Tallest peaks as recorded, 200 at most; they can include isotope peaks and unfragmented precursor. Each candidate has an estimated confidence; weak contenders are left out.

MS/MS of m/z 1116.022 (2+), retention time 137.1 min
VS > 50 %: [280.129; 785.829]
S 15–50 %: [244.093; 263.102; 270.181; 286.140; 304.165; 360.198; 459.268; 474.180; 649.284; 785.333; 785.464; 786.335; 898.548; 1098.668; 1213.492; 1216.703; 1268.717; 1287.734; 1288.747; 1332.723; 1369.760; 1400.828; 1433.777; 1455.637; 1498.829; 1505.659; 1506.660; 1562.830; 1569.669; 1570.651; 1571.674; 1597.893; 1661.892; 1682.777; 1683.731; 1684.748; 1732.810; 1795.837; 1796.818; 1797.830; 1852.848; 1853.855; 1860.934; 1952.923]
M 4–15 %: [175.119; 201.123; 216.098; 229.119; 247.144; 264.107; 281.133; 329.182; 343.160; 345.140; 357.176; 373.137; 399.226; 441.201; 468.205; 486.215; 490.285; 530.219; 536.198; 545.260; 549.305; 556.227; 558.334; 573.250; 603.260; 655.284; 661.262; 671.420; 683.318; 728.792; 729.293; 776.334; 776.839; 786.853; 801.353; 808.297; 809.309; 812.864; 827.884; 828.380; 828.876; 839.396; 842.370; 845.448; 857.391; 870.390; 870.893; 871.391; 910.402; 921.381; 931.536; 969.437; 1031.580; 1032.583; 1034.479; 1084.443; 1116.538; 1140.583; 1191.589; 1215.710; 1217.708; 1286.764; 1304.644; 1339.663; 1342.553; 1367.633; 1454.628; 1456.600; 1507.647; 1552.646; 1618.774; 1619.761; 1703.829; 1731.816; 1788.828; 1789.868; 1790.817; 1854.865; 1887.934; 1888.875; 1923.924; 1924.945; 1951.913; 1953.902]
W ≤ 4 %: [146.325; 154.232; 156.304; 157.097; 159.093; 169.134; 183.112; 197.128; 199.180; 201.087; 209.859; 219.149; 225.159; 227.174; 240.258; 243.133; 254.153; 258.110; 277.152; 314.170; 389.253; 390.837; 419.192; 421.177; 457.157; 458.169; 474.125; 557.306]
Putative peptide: LDGAEYLM[Oxidation]MREEDILGVFN [0.80]; alternatively LDGAEYLMM[Oxidation]REEDILGVFN [0.20]
The peaks do not settle the modification site.
Species: Bdellovibrio bacteriovorus; Neutral mass: 2230.029 Da
Annotation (top candidate): y2 = 280.129, y5 = 549.305, y10 = 1191.589, b2 = 229.119, b3 = 286.140, b4 = 357.176, b5 = 486.215, b6 = 649.284, b12 = 1454.628, b13 = 1569.669, b13(2+) = 785.333, b15 = 1795.837, b16 = 1852.848, b17 = 1951.913, y2-NH3 = 263.102, y4-NH3 = 419.192, y11-H2O = 1304.644, b5-H2O = 468.205, b13-CH4SO = 1505.659, b13-NH3 = 1552.646, b13-H2O(2+) = 776.334, a2 = 201.123, a4 = 329.182, a17 = 1923.924, internal DGA = 244.093, internal GAE = 258.110, internal LGV = 270.181, internal GVF = 304.165, internal DGAE = 373.137, internal DILG = 399.226, internal REED = 530.219, y2-NH3 13C = 264.107, y2 13C = 281.133, b13-H2O(2+) 13C = 776.839, b13(2+) 13C = 785.829, b13(2+) 13C2 = 786.335, b12 13C = 1455.637, b13-CH4SO 13C = 1506.660, b16 13C = 1853.855, b16 13C2 = 1854.865, b17 13C = 1952.923

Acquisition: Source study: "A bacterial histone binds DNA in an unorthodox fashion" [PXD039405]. Recorded for this sample: organism: Bdellovibrio bacteriovorus; material: cells; extract: whole cell extract; method: Q Exactive, HCD, 120 min gradient. The protein sample was treated with trypsin for digestion. Fragmentation: HCD.